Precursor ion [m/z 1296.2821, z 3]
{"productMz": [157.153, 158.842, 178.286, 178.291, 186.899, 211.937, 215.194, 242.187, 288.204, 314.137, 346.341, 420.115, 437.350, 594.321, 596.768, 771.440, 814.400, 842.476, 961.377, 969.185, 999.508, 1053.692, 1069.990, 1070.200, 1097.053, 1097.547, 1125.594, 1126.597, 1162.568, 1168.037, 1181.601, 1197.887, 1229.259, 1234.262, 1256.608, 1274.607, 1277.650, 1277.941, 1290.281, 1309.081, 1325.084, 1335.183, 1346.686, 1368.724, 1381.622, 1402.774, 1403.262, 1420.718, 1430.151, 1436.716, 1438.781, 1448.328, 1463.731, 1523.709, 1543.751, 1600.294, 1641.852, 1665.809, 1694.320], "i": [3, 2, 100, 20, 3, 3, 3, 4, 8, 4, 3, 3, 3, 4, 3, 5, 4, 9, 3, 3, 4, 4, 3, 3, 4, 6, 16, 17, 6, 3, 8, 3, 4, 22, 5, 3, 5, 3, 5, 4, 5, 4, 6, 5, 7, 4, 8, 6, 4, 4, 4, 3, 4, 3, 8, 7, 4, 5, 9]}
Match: no peptide assigned

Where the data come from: The sample is from Escherichia coli. Sample details: fraction: peptide SEC fraction 5. enzyme=trypsin. Note that the data were acquired on Orbitrap Fusion Lumos with HCD fragmentation.